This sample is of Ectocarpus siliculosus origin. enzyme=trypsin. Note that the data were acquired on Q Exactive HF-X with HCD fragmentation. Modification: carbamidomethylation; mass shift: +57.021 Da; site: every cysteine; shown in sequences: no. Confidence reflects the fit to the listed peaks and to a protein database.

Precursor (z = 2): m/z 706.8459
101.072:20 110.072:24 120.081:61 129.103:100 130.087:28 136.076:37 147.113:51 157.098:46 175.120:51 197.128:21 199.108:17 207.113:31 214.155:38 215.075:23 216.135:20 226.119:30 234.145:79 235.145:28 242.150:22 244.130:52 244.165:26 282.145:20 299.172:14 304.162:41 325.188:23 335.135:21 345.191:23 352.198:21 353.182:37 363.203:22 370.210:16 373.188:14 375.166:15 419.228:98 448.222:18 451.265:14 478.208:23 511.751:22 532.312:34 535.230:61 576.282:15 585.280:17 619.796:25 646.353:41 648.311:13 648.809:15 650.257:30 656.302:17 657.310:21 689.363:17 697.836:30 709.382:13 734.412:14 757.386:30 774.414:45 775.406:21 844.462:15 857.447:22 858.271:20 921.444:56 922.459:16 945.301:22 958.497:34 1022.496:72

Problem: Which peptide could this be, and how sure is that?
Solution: VGSFTM[Oxidation]QNLGQSK (confident, 99%)

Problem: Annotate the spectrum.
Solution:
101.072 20 immonium Q
110.072 24 unknown
120.081 61 immonium F
129.103 100 a2
130.087 28 y1-NH3
136.076 37 unknown
147.113 51 y1
157.098 46 b2
175.120 51 unknown
197.128 21 unknown
199.108 17 unknown
207.113 31 unknown
214.155 38 unknown
215.075 23 unknown
216.135 20 a3
226.119 30 b3-H2O
234.145 79 y2
235.145 28 unknown
242.150 22 unknown
244.130 52 b3
244.165 26 unknown
282.145 20 unknown
299.172 14 int. LGQ
304.162 41 unknown
325.188 23 unknown
335.135 21 unknown
345.191 23 unknown
352.198 21 unknown
353.182 37 unknown
363.203 22 unknown
370.210 16 unknown
373.188 14 b4-H2O
375.166 15 unknown
419.228 98 y4
448.222 18 unknown
451.265 14 unknown
478.208 23 unknown
511.751 22 y9 2+
532.312 34 y5
535.230 61 unknown
576.282 15 y10-H2O 2+
585.280 17 y10 2+
619.796 25 y11-H2O 2+
646.353 41 y6
648.311 13 y12-H2O 2+
648.809 15 y12-H2O 2+ 13C
650.257 30 unknown
656.302 17 unknown
657.310 21 y12 2+
689.363 17 unknown
697.836 30 precursor-H2O 2+
709.382 13 unknown
734.412 14 unknown
757.386 30 y7-NH3
774.414 45 y7
775.406 21 unknown
844.462 15 unknown
857.447 22 y8-CH4SO
858.271 20 unknown
921.444 56 y8
922.459 16 unknown
945.301 22 unknown
958.497 34 y9-CH4SO
1022.496 72 y9